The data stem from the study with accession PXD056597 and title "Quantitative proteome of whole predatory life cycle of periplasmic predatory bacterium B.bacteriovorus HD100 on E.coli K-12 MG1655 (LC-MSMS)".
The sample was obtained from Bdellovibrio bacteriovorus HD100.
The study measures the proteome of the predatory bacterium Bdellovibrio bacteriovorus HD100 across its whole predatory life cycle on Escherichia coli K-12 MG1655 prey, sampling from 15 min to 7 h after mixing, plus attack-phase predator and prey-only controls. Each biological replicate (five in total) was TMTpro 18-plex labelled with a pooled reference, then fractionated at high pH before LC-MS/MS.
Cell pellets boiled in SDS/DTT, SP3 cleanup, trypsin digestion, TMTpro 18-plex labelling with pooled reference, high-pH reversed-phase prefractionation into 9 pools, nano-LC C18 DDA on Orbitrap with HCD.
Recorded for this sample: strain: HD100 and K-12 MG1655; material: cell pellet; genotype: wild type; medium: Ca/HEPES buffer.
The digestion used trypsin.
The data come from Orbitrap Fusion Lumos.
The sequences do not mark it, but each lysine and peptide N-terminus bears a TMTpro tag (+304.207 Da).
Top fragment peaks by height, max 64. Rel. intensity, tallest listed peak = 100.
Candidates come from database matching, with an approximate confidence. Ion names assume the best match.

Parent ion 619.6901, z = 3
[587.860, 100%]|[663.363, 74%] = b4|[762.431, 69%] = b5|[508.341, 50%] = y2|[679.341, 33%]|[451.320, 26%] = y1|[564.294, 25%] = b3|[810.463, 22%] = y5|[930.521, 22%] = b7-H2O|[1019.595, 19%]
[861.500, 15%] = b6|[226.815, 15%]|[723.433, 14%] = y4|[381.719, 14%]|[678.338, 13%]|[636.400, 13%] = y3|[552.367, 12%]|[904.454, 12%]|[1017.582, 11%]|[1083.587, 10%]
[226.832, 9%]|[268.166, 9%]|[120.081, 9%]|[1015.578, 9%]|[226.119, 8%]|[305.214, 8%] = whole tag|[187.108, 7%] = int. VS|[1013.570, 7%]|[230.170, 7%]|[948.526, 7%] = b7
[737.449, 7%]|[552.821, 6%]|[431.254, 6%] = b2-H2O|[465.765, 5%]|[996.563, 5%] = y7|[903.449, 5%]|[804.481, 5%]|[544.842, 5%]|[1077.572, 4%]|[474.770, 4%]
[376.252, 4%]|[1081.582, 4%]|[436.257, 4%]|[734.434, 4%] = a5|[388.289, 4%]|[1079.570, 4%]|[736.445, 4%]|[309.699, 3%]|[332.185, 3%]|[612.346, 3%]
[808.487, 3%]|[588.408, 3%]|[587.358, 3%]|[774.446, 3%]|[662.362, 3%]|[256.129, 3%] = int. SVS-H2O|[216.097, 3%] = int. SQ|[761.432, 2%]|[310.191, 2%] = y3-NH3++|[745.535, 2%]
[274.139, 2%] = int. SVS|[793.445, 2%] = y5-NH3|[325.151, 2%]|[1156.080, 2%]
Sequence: SGDVVVSVSSQGK (high)
Precursor error: -0.8 ppm
Intensity explained: 49%
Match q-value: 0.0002
Protein match: Bdellovibrio beta-sandwich domain-containing protein (Bd1044, Q6MP24)
Residues: 200-212
Order taken from the database: S1-D3
Likely interfering peptide: MQDPQFAGQTK (3+), giving y2 552.367, b3 679.341, y4 737.449, y5 808.487, b5 904.454